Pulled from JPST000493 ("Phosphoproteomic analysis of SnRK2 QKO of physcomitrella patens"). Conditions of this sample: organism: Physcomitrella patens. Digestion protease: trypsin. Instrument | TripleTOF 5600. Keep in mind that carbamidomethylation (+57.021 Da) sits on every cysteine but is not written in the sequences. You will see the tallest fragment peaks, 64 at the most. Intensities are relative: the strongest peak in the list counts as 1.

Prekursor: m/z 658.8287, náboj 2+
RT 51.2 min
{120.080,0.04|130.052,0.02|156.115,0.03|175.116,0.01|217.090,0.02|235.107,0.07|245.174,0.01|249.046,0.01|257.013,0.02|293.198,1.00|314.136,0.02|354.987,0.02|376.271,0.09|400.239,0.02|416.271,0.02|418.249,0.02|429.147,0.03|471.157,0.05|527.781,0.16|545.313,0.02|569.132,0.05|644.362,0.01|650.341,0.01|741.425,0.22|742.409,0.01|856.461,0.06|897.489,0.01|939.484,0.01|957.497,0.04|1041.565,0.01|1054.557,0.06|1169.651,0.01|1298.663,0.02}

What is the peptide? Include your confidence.
DFPTDPVEQLR
Est. probability: 0.99
Next best: nothing close

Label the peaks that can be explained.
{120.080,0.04 immonium F|130.052,0.02 unknown|156.115,0.03 unknown|175.116,0.01 y(1)|217.090,0.02 unknown|235.107,0.07 a(2)|245.174,0.01 unknown|249.046,0.01 unknown|257.013,0.02 unknown|293.198,1.00 unknown|314.136,0.02 internal PTD|354.987,0.02 unknown|376.271,0.09 unknown|400.239,0.02 unknown|416.271,0.02 unknown|418.249,0.02 unknown|429.147,0.03 unknown|471.157,0.05 unknown|527.781,0.16 y(9)^2|545.313,0.02 y(4)|569.132,0.05 unknown|644.362,0.01 y(5)|650.341,0.01 unknown|741.425,0.22 y(6)|742.409,0.01 unknown|856.461,0.06 y(7)|897.489,0.01 unknown|939.484,0.01 y(8)-H2O|957.497,0.04 y(8)|1041.565,0.01 unknown|1054.557,0.06 y(9)|1169.651,0.01 unknown|1298.663,0.02 unknown}